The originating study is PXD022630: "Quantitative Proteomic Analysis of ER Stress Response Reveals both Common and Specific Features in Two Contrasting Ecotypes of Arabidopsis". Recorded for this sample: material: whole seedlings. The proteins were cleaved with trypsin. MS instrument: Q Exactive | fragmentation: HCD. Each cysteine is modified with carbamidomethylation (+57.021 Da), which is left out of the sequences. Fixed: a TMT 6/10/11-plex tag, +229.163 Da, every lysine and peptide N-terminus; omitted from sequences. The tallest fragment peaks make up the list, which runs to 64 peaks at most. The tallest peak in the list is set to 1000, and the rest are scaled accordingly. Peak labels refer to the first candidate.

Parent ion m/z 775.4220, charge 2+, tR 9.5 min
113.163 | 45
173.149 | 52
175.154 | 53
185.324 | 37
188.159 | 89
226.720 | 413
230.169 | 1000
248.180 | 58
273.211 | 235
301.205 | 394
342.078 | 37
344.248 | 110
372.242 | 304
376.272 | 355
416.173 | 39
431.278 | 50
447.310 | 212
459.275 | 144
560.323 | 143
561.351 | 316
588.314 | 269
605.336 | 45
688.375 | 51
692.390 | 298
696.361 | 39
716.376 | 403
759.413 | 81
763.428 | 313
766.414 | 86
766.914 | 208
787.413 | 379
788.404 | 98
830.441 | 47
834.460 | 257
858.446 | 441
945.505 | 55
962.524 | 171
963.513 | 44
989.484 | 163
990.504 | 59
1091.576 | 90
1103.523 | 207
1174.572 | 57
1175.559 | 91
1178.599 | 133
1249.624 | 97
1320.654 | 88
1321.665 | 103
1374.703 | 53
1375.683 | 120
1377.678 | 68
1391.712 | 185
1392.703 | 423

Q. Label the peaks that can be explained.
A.
376.272: y1 +K
447.310: y2 +A
561.351: y3 +N
692.390: y4 +M
763.428: y5 +A
834.460: y6 +A
962.524: y7 +Q
1091.576: y8 +E
1178.599: y9 +S
1249.624: y10 +A
301.205: b1 +A
372.242: b2 +A
459.275: b3 +S
588.314: b4 +E
716.376: b5 +Q
787.413: b6 +A
858.446: b7 +A
989.484: b8 +M
1103.523: b9 +N
1174.572: b10 +A
945.505: y7-NH3
273.211: a1
344.248: a2
431.278: a3
560.323: a4
688.375: a5
759.413: a6
830.441: a7
766.414: prec-H2O^2+
766.914: prec-NH3^2+
416.173: int(ASEQ)
230.169: tag ion
788.404: b6 M+1
963.513: y7 M+1

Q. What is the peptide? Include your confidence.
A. {"AASEQAAMNAK": "99%"}